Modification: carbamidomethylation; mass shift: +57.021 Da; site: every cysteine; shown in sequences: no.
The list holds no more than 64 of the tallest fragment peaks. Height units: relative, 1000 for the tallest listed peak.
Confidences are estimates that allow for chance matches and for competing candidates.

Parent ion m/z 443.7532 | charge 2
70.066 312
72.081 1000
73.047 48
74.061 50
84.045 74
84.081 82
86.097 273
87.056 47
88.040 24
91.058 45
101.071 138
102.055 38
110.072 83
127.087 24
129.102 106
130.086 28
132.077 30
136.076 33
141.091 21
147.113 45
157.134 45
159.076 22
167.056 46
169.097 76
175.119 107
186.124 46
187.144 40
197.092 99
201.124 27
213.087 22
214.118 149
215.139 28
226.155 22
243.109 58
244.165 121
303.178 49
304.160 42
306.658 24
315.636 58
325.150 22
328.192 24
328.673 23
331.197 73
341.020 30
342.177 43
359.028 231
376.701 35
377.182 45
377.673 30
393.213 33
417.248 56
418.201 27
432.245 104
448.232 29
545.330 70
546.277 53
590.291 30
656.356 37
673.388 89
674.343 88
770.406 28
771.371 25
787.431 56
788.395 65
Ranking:
1) VNQITSPK, 99%
Modifications: none | Molecular formula: C38H67N11O13 | Calculated monoisotopic mass: 885.4920 Da | Share of listed intensity explained: 66% | Cleavages seen: 7 of 7 | Species: Giardia intestinalis | Residues the ladder does not order: none
Labelled peaks:
* 70.066 = P immonium
* 72.081 = V immonium
* 74.061 = T immonium
* 84.045 = Q-NH3 immonium
* 84.081 = K-NH3 immonium
* 86.097 = L/I immonium
* 87.056 = N immonium
* 101.071 = Q immonium
* 129.102 = y1-H2O+
* 130.086 = y1-NH3+
* 147.113 = y1+
* 186.124 = a2+
* 187.144 = internal IT-CO
* 197.092 = b2-NH3+
* 214.118 = b2+
* 215.139 = internal IT
* 226.155 = y2-H2O+
* 243.109 = internal NQ
* 244.165 = y2+
* 325.150 = b3-NH3+
* 328.192 = y6-H2O++
* 331.197 = y3+
* 342.177 = b3+
* 432.245 = y4+
* 545.330 = y5+
* 656.356 = y6-NH3+
* 673.388 = y6+
* 770.406 = y7-NH3+
* 787.431 = y7+

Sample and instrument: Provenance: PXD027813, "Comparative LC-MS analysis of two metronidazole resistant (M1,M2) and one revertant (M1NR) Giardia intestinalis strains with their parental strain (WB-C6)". The sample under study is from Giardia lamblia ATCC 50803. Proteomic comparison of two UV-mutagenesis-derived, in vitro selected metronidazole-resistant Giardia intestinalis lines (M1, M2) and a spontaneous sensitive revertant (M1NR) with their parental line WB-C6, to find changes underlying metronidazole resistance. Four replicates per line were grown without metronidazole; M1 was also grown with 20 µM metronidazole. Sample details: material: trophozoite cells; medium: TYI-S-33; strain: WB-C6; genotype: parental, metronidazole sensitive. Peptides were produced with trypsin as the protease. Mass spectrometer: Q Exactive Plus. Fragmentation method: HCD.